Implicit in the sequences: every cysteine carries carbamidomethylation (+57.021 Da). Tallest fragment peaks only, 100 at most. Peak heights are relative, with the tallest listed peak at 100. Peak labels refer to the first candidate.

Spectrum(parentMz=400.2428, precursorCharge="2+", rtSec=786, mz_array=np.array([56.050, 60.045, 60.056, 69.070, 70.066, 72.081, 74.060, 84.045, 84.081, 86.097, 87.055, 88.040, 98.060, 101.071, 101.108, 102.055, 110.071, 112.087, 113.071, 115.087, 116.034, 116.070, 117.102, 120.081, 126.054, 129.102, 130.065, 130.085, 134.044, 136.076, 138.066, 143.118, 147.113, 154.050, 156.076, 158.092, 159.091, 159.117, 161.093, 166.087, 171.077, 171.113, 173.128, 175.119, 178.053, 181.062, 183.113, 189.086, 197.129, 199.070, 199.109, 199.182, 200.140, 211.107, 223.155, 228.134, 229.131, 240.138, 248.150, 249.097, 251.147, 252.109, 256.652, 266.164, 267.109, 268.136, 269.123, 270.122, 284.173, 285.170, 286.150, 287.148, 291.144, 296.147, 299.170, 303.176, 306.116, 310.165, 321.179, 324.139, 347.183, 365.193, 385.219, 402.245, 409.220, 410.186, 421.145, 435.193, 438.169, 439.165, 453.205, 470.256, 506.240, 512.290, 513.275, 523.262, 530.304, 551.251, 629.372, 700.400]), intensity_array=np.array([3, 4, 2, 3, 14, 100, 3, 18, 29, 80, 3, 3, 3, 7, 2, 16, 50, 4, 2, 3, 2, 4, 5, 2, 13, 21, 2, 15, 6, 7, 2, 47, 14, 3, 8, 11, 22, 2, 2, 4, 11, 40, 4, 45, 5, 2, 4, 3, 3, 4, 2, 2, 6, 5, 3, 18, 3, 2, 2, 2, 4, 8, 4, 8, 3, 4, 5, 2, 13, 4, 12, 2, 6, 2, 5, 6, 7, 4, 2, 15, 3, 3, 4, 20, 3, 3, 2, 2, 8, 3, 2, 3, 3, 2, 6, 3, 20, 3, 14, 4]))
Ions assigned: {"175.119": "y1", "303.176": "y2", "402.245": "y3", "530.304": "y4", "629.372": "y5", "171.113": "b2", "158.092": "y1-NH3", "286.150": "y2-NH3", "385.219": "y3-NH3", "512.290": "y4-H2O", "513.275": "y4-NH3", "143.118": "a2", "299.170": "int(AVQ)", "72.081": "imm V", "84.045": "imm Q-NH3", "101.071": "imm Q", "112.087": "imm R-NH3"}
First choice: VAVQVQR
Confidence: 99%
Alternative assignments: n/a
Modifications: none
Calculated mass: 798.4712 Da
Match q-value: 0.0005
Protein's organism: Mus musculus
Observed mass: 798.471 Da

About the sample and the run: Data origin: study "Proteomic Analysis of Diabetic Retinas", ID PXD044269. Organism(s): Mus musculus. Protease used: trypsin. Data were collected with HCD fragmentation on LTQ Orbitrap Velos.